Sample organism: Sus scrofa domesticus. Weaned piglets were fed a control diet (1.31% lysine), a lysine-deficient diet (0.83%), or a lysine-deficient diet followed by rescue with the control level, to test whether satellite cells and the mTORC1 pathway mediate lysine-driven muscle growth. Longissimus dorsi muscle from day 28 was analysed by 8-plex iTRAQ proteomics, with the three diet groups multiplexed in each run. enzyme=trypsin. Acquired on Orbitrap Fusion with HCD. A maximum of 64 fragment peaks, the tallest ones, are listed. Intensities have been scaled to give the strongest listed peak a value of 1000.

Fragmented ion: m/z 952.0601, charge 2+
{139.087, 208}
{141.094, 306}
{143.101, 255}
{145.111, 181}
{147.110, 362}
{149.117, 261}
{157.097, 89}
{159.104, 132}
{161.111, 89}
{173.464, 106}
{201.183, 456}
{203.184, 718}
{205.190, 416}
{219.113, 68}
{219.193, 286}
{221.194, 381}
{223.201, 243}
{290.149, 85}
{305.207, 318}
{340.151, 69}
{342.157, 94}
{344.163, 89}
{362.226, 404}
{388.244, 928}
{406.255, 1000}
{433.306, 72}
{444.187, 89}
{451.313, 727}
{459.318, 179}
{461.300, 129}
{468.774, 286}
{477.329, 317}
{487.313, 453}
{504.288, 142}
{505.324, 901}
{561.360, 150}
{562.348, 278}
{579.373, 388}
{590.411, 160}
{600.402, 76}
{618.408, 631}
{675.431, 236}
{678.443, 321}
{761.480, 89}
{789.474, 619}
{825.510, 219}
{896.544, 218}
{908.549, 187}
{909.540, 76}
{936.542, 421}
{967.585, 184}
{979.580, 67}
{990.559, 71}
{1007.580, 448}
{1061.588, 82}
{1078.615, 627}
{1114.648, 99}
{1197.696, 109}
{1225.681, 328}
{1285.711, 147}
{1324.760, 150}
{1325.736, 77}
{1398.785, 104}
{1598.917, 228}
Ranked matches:
#1 [+304.2054]-TVLGNFAAFVQK[+304.2054]: near certain
Modified residues: an iTRAQ 8-plex tag on the N-terminus and an iTRAQ 8-plex tag on K12; Molecular formula: C75[13C]14H143N21[15N]2O22; Observed mass: 1902.106 Da
Annotation: 406.255 [b1]; 505.324 [b2]; 451.313 [y1]; 618.408 [b3]; 1078.615 [b8]; 789.474 [b5]; 487.313 [b2-18]; 1007.580 [b7]; 936.542 [b6]; 579.373 [y2]; 1225.681 [b9]; 678.443 [y3]; 477.329 [a2]; 562.348 [y2-17]; 675.431 [b4]; 825.510 [y4]; 896.544 [y5]; 908.549 [a6]; 967.585 [y6]; 590.411 [a3]; 561.360 [y2-18]; 1324.760 [b10]; 1285.711 [y9]; 1398.785 [y10]; 1114.648 [y7]; 761.480 [a5]; 290.149 [internal FAA]; 1061.588 [b8-17]; 600.402 [b3-18]; 433.306 [y1-18]; 990.559 [b7-17]; 219.113 [internal FA]; 979.580 [a7]